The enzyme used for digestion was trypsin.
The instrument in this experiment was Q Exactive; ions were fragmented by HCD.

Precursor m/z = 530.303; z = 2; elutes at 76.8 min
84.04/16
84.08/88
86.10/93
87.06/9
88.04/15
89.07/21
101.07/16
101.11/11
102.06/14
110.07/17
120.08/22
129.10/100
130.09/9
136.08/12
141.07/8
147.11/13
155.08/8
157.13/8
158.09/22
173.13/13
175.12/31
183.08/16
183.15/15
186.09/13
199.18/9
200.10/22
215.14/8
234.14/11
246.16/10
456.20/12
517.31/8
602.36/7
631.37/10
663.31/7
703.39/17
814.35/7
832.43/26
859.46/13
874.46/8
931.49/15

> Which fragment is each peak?
m/z 86.10: imm. L/I
m/z 84.08: imm. K-NH3
m/z 175.12: y(1)
m/z 832.43: y(6)
m/z 158.09: y(1)-NH3
m/z 703.39: y(5)
m/z 84.04: imm. E-H2O
m/z 101.07: imm. Q
m/z 931.49: y(7)
m/z 102.06: imm. E
m/z 101.11: a(1)
m/z 517.31: y(4)

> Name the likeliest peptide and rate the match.
KVEWLTQR
Assignment confidence: very high, 99%

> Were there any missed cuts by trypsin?
n = 1; after K1.

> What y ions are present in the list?
y1, y4, y5, y6 and y7.

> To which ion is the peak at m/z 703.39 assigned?
The annotation at m/z 703.39 is y(5), which stands for the last 5 residues (WLTQR), charge 1+.

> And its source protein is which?
RNA helicase (TRIADDRAFT_38231, B3S7L7, Trichoplax adhaerens), residues 98 to 105.